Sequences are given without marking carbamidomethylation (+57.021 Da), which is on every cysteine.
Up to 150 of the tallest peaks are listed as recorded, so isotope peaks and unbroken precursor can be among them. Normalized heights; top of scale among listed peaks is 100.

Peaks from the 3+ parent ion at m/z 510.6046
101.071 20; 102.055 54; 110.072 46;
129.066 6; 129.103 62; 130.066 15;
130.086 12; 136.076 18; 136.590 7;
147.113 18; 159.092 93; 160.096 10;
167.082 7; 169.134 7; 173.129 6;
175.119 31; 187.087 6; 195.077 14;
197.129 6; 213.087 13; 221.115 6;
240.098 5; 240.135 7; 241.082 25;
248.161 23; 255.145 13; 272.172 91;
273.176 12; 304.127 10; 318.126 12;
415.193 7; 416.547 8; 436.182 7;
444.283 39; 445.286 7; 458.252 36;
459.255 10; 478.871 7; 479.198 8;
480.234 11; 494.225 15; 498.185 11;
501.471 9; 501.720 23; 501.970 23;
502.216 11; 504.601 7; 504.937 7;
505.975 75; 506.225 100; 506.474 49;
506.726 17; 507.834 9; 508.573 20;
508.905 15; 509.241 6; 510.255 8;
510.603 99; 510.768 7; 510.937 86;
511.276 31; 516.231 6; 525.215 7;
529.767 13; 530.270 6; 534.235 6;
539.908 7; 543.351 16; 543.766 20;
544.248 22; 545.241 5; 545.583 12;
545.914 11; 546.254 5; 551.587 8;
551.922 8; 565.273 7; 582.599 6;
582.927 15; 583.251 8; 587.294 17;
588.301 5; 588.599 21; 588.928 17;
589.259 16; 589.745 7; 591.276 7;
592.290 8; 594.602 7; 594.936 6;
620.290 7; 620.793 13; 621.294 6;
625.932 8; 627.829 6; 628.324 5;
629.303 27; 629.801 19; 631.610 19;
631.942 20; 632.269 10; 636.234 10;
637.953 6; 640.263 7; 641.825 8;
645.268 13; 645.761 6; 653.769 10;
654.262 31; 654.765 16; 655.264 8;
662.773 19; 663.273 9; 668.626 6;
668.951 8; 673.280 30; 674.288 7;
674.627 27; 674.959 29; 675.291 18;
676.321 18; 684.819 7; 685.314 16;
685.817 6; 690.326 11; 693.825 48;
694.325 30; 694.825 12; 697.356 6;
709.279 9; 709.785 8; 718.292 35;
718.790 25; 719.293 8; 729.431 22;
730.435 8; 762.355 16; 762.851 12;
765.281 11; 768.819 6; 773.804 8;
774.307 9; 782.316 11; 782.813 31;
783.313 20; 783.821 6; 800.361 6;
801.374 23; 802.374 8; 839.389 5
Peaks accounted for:
y1 +K: 147.113
y2 +T: 248.161
y4 +PV: 444.283
y5 +V: 543.351
y6 +W: 729.431
b3 +REE: 415.193
b5 +EE: 673.280
b6 +K: 801.374
b8(2+) +WV: 543.766
b9(2+) +P: 592.290
b10(2+) +V: 641.825
y1-18: 129.103
y1-17: 130.086
parent-18(3+): 504.601
parent(3+): 510.603
immonium E: 102.055
immonium W: 159.092
immonium W iso1: 160.096
y4 iso1: 445.286
parent-18(3+) iso1: 504.937
parent(3+) iso1: 510.937
parent(3+) iso2: 511.276
b5 iso1: 674.288
y6 iso1: 730.435
b6 iso1: 802.374
Best candidate: REEEEKWVPVTK (confidence 0.99)
Mods: none | Calculated mass: 1528.7886 Da | Mass error: +2.2 ppm | Cleavages seen: 8 of 11 | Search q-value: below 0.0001 | Precursor neutral mass: 1528.792 Da

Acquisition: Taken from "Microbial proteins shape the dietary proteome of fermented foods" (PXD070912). Recorded for this sample: material: tempeh; extract: SDS lysate, S-Trap tryptic peptides. Digestion enzyme: trypsin. Measured on Orbitrap Exploris 480 (HCD).